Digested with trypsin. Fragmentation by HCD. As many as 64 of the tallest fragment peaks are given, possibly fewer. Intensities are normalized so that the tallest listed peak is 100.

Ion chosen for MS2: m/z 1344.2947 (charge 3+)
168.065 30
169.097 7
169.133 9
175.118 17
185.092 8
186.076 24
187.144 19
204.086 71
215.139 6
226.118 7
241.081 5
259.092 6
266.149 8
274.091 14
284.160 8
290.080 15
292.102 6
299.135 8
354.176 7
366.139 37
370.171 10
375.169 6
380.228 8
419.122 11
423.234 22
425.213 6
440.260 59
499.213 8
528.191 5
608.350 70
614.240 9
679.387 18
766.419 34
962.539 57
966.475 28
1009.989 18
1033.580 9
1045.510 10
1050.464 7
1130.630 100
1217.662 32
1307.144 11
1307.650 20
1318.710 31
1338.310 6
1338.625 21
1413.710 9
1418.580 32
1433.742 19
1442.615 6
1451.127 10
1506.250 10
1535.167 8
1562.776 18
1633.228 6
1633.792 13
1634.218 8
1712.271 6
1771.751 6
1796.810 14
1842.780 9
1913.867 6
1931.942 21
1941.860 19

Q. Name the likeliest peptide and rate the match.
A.
1. TLC(cam)EEEEEGQGRPQQAVASPSNAEDTSPAPVSAPAPPAR: 0.99

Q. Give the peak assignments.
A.
- y1, 175.118
- y4, 440.260
- y6, 608.350
- y7, 679.387
- y8, 766.419
- y10, 962.539
- y11, 1033.580
- y12, 1130.630
- y13, 1217.662
- y14, 1318.710
- y15, 1433.742
- y16, 1562.776
- y20, 1931.942
- y20(2+), 966.475
- y21(2+), 1009.989
- y22(2+), 1045.510
- y27(2+), 1307.144
- y29(2+), 1413.710
- y31(2+), 1506.250
- b2, 215.139
- b3, 375.169
- b12, 1418.580
- b15, 1771.751
- b16, 1842.780
- b17, 1941.860
- b19(2+), 1050.464
- b27(2+), 1451.127
- b29(2+), 1535.167
- b31(2+), 1633.228
- b33(2+), 1712.271
- y4-NH3, 423.234
- b27-NH3(2+), 1442.615
- a2, 187.144
- a17, 1913.867
- precursor-NH3(3+), 1338.625
- int(PA), 169.097
- int(SP), 185.092
- int(PQ), 226.118
- int(EE-H2O), 241.081
- int(EE), 259.092
- int(PAP), 266.149
- int(PVS), 284.160
- int(C(cam)E), 290.080
- int(PSN), 299.135
- int(PQQ), 354.176
- int(PSNA), 370.171
- int(C(cam)EE), 419.122
- int(PQQA), 425.213
- int(PSNAE), 499.213
- int(PSNAED), 614.240
- y27(2+) 13C, 1307.650

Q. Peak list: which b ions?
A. b2, b3, b12, b15, b16, b17, b19, b27, b29, b31 and b33.